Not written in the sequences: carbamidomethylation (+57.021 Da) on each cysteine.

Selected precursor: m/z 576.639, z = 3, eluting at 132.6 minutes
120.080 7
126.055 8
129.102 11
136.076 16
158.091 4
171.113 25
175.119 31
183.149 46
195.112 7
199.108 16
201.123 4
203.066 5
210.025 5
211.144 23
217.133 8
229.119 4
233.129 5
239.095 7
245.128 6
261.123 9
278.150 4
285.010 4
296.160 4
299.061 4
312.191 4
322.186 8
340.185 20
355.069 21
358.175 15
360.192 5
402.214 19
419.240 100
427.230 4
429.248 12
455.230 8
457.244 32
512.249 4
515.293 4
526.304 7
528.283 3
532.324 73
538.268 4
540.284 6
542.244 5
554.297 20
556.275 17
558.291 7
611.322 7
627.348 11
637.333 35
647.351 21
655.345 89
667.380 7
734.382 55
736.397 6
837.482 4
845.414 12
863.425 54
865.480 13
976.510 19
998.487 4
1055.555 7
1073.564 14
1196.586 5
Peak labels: 175.119: y1 +R; 322.186: y2 +F; 419.240: y3 +P; 532.324: y4 +L; 647.351: y5 +D; 734.382: y6 +S; 863.425: y7 +E; 976.510: y8 +L; 1073.564: y9 +P; 199.108: b2 +TP; 296.160: b3 +P; 556.275: b5 +PY; 655.345: b6 +V; 865.480: b8 +PL; 1196.586: b11 +ESD; 158.091: y1-NH3; 402.214: y3-NH3; 515.293: y4-NH3; 845.414: y7-H2O; 1055.555: y9-H2O; 528.283: y9-H2O^2+; 278.150: b3-H2O; 538.268: b5-H2O; 637.333: b6-H2O; 171.113: a2; 627.348: a6; 837.482: a8; 183.149: int. PL-CO; 195.112: int. PP; 201.123: int. DL-CO; 203.066: int. SD; 211.144: int. PL; 217.133: int. PF-CO; 229.119: int. DL; 233.129: int. PY-CO; 245.128: int. PF; 261.123: int. PY; 340.185: int. PLE; 358.175: int. PPY; 360.192: int. PYV; 455.230: int. PPPY; 457.244: int. PPYV; 542.244: int. PLESD; 554.297: int. PPPYV; 667.380: int. PPYVPL; 120.080: Imm-F; 136.076: Imm-Y
Possible identities:
1. TPPPYVPLESDLPFR (prob. 99%)
PTMs: none; Monoisotopic mass: 1726.8930 Da; Cleavages seen: 12 of 14; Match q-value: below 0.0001; Species: Leishmania tarentolae; Measured neutral mass: 1726.895 Da

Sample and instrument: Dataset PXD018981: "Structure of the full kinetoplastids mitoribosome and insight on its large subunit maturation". The study covers Leishmania tarentolae and Trypanosoma cruzi cruzi. For digestion, trypsin was used. Instrument: Q Exactive (fragmentation by HCD).